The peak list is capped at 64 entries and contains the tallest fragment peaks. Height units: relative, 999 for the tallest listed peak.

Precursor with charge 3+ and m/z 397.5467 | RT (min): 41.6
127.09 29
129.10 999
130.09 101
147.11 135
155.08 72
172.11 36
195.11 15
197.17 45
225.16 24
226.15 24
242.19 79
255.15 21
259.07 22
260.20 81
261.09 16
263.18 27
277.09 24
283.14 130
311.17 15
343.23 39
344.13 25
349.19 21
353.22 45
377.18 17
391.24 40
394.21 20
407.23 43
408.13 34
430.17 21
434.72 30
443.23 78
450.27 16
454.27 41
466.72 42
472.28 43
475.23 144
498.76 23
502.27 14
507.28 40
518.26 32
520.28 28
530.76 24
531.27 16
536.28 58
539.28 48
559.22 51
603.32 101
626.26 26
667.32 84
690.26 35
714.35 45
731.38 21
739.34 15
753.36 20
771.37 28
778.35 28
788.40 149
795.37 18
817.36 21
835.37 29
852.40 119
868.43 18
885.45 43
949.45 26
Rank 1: LKPGQMEM[+15.9949]LK
Reliability: 0.55
Also possible: LKPGQM[+15.9949]EMLK 0.45
The peaks do not settle the modification site.
Measured neutral mass: 1189.618 Da
Interpreted peaks (first sequence): {"y1": 147.11, "y2": 260.20, "y3": 407.23, "y4": 536.28, "y5": 667.32, "y6": 795.37, "y7": 852.40, "y8": 949.45, "y8(2+)": 475.23, "y9(2+)": 539.28, "b2": 242.19, "y1-H2O": 129.10, "y1-NH3": 130.09, "y3-CH4SO": 343.23, "y4-CH4SO": 472.28, "y4-H2O": 518.26, "y5-CH4SO": 603.32, "y6-CH4SO": 731.38, "y6-NH3": 778.35, "y7-CH4SO": 788.40, "y7-NH3": 835.37, "y8-CH4SO": 885.45, "y8-CH4SO(2+)": 443.23, "y8-NH3(2+)": 466.72, "y9-CH4SO(2+)": 507.28, "y9-NH3(2+)": 530.76, "b2-NH3": 225.16, "int PGQ": 283.14, "int MEM[+15.9949]": 408.13, "int PGQMEM[+15.9949]": 690.26}

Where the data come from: Sample organism: Homo sapiens. Enzyme: trypsin. Fragmentation was done with HCD.